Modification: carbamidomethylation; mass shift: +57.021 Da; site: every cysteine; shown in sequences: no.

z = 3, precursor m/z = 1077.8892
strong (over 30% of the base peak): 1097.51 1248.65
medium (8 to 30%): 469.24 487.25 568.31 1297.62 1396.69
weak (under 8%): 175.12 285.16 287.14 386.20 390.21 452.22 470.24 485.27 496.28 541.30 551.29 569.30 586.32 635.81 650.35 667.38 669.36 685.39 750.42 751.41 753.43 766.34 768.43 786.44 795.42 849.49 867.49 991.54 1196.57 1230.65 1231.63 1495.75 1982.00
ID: M[Oxidation]KEIAEAYLGKTVTNAVVTVPAYFNDSQR [probable, 90%]
Elemental formula: C143H227N37O46S
Calculated mass: 3230.6282 Da
Precursor error: +5.4 ppm
Backbone bonds with an ion: 9 of 28
Species: Homo sapiens
Matched peaks:
m/z 175.12: y1
m/z 285.16: NAV internal
m/z 287.14: TNA internal
m/z 386.20: VTNA internal
m/z 390.21: y3
m/z 766.34: y6
m/z 1097.51: y9
m/z 1196.57: y10
m/z 1248.65: y23-H2O^2
m/z 1297.62: y11
m/z 1396.69: y12
m/z 1495.75: y13
m/z 1982.00: y18

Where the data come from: The specimen is from Homo sapiens. Digestion was done with trypsin. The peptide ions were fragmented by HCD.